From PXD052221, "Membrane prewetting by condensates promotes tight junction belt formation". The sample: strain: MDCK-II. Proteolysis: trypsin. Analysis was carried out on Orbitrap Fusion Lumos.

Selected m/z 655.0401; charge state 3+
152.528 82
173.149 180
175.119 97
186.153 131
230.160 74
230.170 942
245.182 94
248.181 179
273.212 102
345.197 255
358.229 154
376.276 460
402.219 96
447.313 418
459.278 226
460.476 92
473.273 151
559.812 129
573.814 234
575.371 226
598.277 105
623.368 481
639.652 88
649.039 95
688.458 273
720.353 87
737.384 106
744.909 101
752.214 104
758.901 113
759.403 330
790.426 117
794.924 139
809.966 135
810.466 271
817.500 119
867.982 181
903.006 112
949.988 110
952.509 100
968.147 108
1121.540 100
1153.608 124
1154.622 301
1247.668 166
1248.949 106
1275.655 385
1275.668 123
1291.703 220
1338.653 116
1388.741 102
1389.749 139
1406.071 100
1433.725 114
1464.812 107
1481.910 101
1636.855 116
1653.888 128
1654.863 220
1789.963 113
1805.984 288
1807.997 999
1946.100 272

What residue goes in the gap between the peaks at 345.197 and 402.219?
The difference is 57.022, which corresponds to glycine (G), residue mass 57.021.

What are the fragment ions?
230.170 cleaved tag | 345.197 b1 | 376.276 y1 | 402.219 b2 | 447.313 y2 | 473.273 b5++ | 573.814 b7++ | 575.371 y3 | 649.039 p-H2O+++ | 688.458 y4 | 758.901 b10++ | 809.966 y11++ | 817.500 y5 | 1247.668 a8 | 1275.655 b8 | 1388.741 b9 | 1389.749 b9 M+1

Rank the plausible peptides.
(+229.16)-DGGK(+229.16)ENSELQAK(+229.16) (prob. 99%)